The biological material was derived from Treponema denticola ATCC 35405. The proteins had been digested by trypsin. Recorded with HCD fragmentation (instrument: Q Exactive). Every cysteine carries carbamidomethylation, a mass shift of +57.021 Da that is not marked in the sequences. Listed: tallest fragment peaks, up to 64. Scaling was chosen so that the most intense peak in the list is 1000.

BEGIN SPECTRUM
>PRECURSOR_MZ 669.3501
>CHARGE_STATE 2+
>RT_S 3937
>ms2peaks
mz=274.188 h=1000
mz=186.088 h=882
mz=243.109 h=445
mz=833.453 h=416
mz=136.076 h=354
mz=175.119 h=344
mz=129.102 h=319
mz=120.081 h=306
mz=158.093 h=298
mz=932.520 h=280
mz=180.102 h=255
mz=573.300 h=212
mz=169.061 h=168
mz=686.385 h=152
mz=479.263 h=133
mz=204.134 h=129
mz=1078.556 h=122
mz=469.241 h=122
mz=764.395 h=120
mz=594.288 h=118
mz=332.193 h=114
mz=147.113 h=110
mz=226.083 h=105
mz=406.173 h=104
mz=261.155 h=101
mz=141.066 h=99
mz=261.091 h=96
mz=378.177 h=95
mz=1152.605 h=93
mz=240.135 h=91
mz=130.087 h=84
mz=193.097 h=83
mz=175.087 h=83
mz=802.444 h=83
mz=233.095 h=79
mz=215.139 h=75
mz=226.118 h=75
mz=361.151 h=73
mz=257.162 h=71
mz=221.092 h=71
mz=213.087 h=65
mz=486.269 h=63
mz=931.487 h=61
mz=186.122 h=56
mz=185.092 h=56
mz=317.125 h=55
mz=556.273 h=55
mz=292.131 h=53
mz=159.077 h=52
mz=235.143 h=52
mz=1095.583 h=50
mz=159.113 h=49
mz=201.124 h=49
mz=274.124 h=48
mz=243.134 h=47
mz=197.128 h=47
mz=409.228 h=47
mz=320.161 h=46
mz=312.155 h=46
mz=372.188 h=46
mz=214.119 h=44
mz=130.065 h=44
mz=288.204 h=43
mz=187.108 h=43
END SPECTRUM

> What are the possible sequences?
#1 NAGYVFISPDVR, probability 99%

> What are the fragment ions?
120.08 immonium F | 136.08 immonium Y | 158.09 a2 | 169.06 b2-NH3 | 175.12 y1 | 185.09 int(SP) | 186.09 b2 | 193.10 int(GY-CO) | 201.12 int(IS) | 213.09 int(PD) | 221.09 int(GY) | 226.08 b3-NH3 | 243.11 b3 | 257.16 y2-NH3 | 274.19 y2 | 292.13 int(AGY) | 312.16 int(PDV) | 320.16 int(GYV) | 372.19 y3-NH3 | 378.18 a4 | 406.17 b4 | 469.24 y4-NH3 | 486.27 y4 | 556.27 y5-NH3 | 573.30 y5 | 686.39 y6 | 833.45 y7 | 932.52 y8 | 1078.56 y9-NH3 | 1095.58 y9 | 1152.61 y10

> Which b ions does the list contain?
b2, b3 and b4.

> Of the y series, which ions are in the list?
y1, y2, y4, y5, y6, y7, y8, y9 and y10.

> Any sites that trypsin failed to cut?
Count: 0.

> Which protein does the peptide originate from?
Polysaccharide deacetylase family protein (TDE_2434, Q73JI4), residues 694 to 705.